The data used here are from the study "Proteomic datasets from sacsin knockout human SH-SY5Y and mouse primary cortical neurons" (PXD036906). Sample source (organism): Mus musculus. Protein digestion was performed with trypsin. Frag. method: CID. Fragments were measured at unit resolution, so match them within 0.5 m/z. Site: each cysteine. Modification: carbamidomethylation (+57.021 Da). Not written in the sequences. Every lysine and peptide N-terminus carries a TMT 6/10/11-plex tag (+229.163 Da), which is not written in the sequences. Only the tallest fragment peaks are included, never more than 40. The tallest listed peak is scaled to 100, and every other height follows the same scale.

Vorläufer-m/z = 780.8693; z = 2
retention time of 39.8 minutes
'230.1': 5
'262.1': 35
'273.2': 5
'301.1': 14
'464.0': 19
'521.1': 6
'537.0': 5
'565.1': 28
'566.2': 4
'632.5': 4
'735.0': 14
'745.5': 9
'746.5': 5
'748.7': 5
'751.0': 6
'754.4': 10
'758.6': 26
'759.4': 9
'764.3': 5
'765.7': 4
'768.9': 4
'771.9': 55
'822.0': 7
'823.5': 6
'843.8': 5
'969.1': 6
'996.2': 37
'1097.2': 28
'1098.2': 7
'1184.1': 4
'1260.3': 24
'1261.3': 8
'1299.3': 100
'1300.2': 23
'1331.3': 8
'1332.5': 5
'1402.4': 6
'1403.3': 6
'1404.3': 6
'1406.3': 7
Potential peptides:
  AYTPCFQSDSR 99%
Modifications: only the fixed ones; Chemical formula: C64[13C]4H102N17[15N]O22S; Calculated mass: 1559.7241 Da; Precursor mass error: -0.1 ppm; Backbone bonds with an ion: 5 of 10; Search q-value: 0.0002; Source protein: Protocadherin Fat 3 (Fat3, Q8BNA6); Location: 4234-4244; Protein's organism: Mus musculus
Matched peaks: 1299.3 (b9) | 771.9 (prec-H2O^2) | 996.2 (y8) | 262.1 (y2) | 1097.2 (y9) | 565.1 (b3) | 1260.3 (y10) | 1300.2 (b9 iso1) | 464.0 (y4 or b2) | 301.1 (b1) | 1261.3 (y10 iso1) | 1098.2 (y9 iso1) | 969.1 (b6) | 537.0 (a3) | 566.2 (b3 iso1)